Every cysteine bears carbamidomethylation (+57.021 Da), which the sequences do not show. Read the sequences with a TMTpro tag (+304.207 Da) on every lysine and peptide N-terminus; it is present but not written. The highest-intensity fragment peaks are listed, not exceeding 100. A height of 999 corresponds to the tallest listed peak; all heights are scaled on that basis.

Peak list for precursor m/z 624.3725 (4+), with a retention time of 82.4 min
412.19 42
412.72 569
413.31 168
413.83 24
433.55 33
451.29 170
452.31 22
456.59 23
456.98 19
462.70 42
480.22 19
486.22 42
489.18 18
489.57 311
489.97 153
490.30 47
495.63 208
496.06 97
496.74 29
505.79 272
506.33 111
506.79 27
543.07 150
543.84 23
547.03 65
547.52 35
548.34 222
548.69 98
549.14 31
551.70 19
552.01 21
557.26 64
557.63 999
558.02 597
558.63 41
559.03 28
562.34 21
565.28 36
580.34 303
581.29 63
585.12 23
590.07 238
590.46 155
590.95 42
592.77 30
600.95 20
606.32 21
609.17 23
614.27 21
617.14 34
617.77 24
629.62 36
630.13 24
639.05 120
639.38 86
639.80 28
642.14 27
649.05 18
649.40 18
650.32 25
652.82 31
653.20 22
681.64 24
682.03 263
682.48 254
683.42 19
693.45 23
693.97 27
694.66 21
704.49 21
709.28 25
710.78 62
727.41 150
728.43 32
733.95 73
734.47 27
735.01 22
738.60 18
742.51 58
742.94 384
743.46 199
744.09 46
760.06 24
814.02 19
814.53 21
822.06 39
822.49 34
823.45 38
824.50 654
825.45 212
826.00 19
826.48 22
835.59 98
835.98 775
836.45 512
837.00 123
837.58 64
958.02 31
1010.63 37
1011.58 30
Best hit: IKPHVDSVWPFEK (99%)
Modifications: only the fixed ones; Chemical formula: C100[13C]21H187N21[15N]6O28; Calculated mass: 2493.4566 Da; Bond coverage: 5 of 12; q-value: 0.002; Observed mass: 2493.461 Da; Cleavage: one end was not made by the enzyme
Assigned peaks: 412.72 = y4²⁺ | 451.29 = y1 | 452.31 = y1 M+1 | 505.79 = y5²⁺ | 557.63 = b9³⁺ | 580.34 = y2 | 581.29 = y2 M+1 | 590.07 = y7-H2O²⁺ or b10³⁺ | 639.38 = b11³⁺ | 727.41 = y3 | 728.43 = y3 M+1 | 742.94 = b8²⁺ | 824.50 = y4 | 825.45 = y4 M+1 | 835.98 = b9²⁺ | 1010.63 = y5 | 1011.58 = y5 M+1

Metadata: Taxon: Macaca mulatta. Recorded for this sample: run type: fraction series; material: seminal fluid; mixed conditions: pre-THC, moderate THC, heavy THC and post-discontinuation samples plus pooled reference. Proteolysis: trypsin. The experiment used Orbitrap Fusion as its mass spectrometer. The fragment scans are low resolution (about ±0.5 m/z).